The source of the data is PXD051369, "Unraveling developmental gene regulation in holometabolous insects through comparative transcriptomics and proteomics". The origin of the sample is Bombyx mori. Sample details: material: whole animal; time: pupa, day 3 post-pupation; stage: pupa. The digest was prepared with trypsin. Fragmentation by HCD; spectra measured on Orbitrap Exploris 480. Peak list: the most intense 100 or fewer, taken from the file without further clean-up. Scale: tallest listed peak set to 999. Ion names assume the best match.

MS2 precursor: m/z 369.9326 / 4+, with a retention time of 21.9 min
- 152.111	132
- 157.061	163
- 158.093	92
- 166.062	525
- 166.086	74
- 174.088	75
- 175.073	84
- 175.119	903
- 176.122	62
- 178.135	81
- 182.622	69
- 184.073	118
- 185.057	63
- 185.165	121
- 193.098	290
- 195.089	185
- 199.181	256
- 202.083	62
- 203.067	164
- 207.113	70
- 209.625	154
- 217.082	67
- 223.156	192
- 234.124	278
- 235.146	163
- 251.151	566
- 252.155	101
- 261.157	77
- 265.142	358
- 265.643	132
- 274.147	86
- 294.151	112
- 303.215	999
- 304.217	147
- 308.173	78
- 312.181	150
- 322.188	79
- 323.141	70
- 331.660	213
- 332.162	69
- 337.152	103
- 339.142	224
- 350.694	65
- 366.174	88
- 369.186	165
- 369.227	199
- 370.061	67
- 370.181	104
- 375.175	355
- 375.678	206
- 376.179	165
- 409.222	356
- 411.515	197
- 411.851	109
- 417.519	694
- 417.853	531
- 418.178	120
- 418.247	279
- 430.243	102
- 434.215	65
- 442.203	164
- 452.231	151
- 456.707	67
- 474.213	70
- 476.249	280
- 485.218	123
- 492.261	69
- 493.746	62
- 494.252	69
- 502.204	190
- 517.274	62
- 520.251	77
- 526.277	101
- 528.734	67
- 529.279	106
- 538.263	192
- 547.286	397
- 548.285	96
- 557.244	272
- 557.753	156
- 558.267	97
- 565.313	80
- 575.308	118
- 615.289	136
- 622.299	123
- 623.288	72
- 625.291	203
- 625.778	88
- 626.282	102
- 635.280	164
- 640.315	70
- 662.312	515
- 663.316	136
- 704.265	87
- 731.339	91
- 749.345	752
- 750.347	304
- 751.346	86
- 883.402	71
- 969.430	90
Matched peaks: 152.111 -> y2²⁺; 158.093 -> y1-NH3; 175.073 -> internal SD-CO; 175.119 -> y1; 176.122 -> y1+i; 182.622 -> b3²⁺; 184.073 -> internal GSG-H2O; 185.057 -> internal SD-H2O; 195.089 -> internal HG; 199.181 -> a2; 202.083 -> internal GSG; 203.067 -> internal SD; 209.625 -> y3²⁺; 223.156 -> internal IH-CO; 251.151 -> internal IH; 252.155 -> internal IH+i; 265.142 -> y4-H2O²⁺; 265.643 -> y4-H2O²⁺+i; 274.147 -> y4²⁺; 303.215 -> y2; 304.217 -> y2+i; 308.173 -> internal IHG; 331.660 -> y5²⁺; 332.162 -> y5²⁺+i; 339.142 -> internal HGSG; 366.174 -> y6-H2O²⁺; 375.175 -> y6²⁺; 375.678 -> y6²⁺+i; 376.179 -> y6²⁺+2i; 417.519 -> y11³⁺; 417.853 -> y11³⁺+i; 418.247 -> y3; 456.707 -> y7²⁺; 485.218 -> y8²⁺; 528.734 -> y9²⁺; 529.279 -> y4-H2O; 547.286 -> y4; 548.285 -> y4+i; 557.244 -> y10²⁺; 565.313 -> b6; 625.778 -> y11²⁺; 626.282 -> y11²⁺+i; 662.312 -> y5; 663.316 -> y5+i; 731.339 -> y6-H2O; 749.345 -> y6; 750.347 -> y6+i; 751.346 -> y6+2i; 969.430 -> y8
ID: IIHGSGYSDEDKR
Reliability: 0.99
Elemental formula: C62H97N19O23; Precursor error: +0.6 ppm; Explained intensity: 62%; Observed mass: 1475.701 Da; Residues whose order the peaks leave open: none